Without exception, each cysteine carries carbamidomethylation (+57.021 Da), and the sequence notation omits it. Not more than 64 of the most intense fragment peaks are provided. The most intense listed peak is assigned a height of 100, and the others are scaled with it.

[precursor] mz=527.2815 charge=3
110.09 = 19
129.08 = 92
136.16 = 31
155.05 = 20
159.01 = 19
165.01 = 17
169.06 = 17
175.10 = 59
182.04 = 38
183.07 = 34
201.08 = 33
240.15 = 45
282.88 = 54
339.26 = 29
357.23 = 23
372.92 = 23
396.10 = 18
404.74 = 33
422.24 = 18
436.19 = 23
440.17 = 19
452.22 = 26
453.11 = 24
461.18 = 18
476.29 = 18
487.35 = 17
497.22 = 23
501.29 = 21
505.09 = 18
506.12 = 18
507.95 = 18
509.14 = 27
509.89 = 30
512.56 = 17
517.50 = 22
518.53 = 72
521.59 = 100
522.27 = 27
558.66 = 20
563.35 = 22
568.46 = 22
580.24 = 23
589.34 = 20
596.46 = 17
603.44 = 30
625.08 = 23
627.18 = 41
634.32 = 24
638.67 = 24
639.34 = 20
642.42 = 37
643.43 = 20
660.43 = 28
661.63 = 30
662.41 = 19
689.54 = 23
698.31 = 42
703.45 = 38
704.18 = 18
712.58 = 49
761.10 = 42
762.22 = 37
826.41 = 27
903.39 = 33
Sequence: RGPPRIPEGSSAAER
Probability: 98%
PTMs: none | Elemental formula: C65H110N24O22 | Calculated mass: 1578.8227 Da | Intensity explained: 30% | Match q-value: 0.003 | Observed mass: 1578.823 Da
Fragment ions:
110.09 = 19 <?>
129.08 = 92 <a1>
136.16 = 31 <?>
155.05 = 20 <?>
159.01 = 19 <?>
165.01 = 17 <?>
169.06 = 17 <?>
175.10 = 59 <y1>
182.04 = 38 <?>
183.07 = 34 <?>
201.08 = 33 <?>
240.15 = 45 <?>
282.88 = 54 <b5 2+>
339.26 = 29 <y7 2+ or b6 2+>
357.23 = 23 <y3-H2O>
372.92 = 23 <?>
396.10 = 18 <?>
404.74 = 33 <?>
422.24 = 18 <?>
436.19 = 23 <?>
440.17 = 19 <?>
452.22 = 26 <y9 2+ or b8 2+>
453.11 = 24 <?>
461.18 = 18 <?>
476.29 = 18 <?>
487.35 = 17 <?>
497.22 = 23 <?>
501.29 = 21 <?>
505.09 = 18 <?>
506.12 = 18 <?>
507.95 = 18 <?>
509.14 = 27 <y10 2+>
509.89 = 30 <?>
512.56 = 17 <?>
517.50 = 22 <?>
518.53 = 72 <?>
521.59 = 100 <precursor-H2O 3+>
522.27 = 27 <?>
558.66 = 20 <?>
563.35 = 22 <?>
568.46 = 22 <?>
580.24 = 23 <?>
589.34 = 20 <?>
596.46 = 17 <?>
603.44 = 30 <b12 2+>
625.08 = 23 <?>
627.18 = 41 <?>
634.32 = 24 <?>
638.67 = 24 <?>
639.34 = 20 <?>
642.42 = 37 <?>
643.43 = 20 <?>
660.43 = 28 <?>
661.63 = 30 <?>
662.41 = 19 <?>
689.54 = 23 <?>
698.31 = 42 <?>
703.45 = 38 <b14 2+>
704.18 = 18 <?>
712.58 = 49 <y14 2+>
761.10 = 42 <?>
762.22 = 37 <?>
826.41 = 27 <?>
903.39 = 33 <y9>

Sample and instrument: The sample was sourced from Mus musculus. Peptides were generated by digestion with trypsin. Fragments were measured at unit resolution, so match them within 0.5 m/z.